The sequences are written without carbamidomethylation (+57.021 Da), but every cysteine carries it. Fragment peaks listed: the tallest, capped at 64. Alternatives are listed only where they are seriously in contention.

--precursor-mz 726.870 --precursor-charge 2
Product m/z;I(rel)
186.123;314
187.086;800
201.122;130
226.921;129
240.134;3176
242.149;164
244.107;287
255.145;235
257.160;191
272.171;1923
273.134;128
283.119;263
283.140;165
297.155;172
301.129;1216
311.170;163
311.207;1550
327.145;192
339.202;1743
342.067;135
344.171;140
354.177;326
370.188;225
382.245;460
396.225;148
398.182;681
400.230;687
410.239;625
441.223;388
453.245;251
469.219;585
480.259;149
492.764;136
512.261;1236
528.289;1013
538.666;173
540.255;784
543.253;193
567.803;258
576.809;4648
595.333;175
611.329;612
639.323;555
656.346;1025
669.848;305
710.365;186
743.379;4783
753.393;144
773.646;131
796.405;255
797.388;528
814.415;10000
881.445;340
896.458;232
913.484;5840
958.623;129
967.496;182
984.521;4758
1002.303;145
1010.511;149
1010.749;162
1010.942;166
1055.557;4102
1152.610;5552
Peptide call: GGWPAAVASQQQPR
Assignment confidence: 99%
Formula: C63H97N21O19
Cleavages seen: 11 of 13
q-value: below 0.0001
Species: Chaetomium thermophilum
Neutral mass: 1451.725 Da
Residues the ladder does not order: P13-R14
Fragment ions: {"814.415": "y7", "913.484": "y8", "1152.610": "y11", "743.379": "y6", "984.521": "y9", "576.809": "y11^2", "1055.557": "y10", "240.134": "internal PAA", "272.171": "y2", "339.202": "internal PAAV", "512.261": "a6", "301.129": "b3", "656.346": "y5", "528.289": "y4", "540.255": "b6", "400.230": "y3", "398.182": "b4", "410.239": "internal PAAVA", "611.329": "a7", "469.219": "b5", "639.323": "b7", "797.388": "b9", "441.223": "a5", "354.177": "internal QQP", "669.848": "y12^2", "244.107": "internal GW", "283.119": "b3-H2O", "567.803": "y11-H2O^2", "796.405": "y7-H2O", "255.145": "y2-NH3", "896.458": "y8-NH3", "370.188": "a4", "710.365": "b8", "967.496": "y9-NH3", "242.149": "internal AAV", "492.764": "y9^2", "273.134": "a3"}

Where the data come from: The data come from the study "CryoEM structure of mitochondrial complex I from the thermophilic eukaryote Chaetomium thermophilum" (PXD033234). Species of origin: Thermochaetoides thermophila. The sample: material: purified mitochondrial complex I. The peptides result from digestion with trypsin. Instrument used: Orbitrap Fusion Lumos. Fragmentation used: HCD.